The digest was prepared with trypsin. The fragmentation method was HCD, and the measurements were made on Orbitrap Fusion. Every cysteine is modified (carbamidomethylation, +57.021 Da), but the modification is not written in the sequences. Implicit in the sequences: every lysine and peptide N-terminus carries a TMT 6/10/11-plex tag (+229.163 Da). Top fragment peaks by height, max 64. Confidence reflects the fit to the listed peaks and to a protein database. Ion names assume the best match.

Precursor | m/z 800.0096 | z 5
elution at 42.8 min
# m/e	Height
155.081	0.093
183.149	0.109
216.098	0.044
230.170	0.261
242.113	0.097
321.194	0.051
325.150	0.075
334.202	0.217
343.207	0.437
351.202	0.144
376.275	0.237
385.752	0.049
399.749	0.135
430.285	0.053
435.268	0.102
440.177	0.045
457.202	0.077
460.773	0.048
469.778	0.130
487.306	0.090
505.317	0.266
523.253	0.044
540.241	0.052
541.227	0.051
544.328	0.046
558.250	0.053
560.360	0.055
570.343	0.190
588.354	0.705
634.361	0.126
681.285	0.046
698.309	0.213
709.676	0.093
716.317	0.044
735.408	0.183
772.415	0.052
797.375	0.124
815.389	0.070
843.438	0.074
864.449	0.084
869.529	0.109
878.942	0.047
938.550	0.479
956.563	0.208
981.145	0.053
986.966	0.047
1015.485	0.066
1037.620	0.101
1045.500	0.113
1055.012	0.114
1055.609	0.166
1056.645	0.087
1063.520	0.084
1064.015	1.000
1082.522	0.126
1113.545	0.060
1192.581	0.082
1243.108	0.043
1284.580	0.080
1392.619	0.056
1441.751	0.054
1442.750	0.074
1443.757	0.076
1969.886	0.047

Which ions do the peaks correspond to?
376.28: y1
505.32: y2
634.36: y3
735.41: y4
864.45: y5
1082.52: y7
1284.58: y9
878.94: y11(2+)
986.97: y13(2+)
1015.49: y14(2+)
1064.02: y15(2+)
709.68: y15(3+)
1113.55: y16(2+)
1192.58: y18(2+)
1243.11: y19(2+)
981.15: y24(3+)
430.29: b2
487.31: b3
588.35: b4
869.53: b7
956.56: b8
1055.01: y15-18(2+)
570.34: b4-18
938.55: b8-18
1037.62: b9-18
560.36: a4
155.08: internal-PG
216.10: internal-TN
242.11: internal-PGS
457.20: internal-PGSTN
558.25: internal-PGSTNT
843.44: internal-PGSEKD
230.17: whole tag

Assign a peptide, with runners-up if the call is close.
TVGTPIASVPGSTNTGTVPGSEKDSDSMETEEK
Confidence in the match: 99%
Close rivals: n/a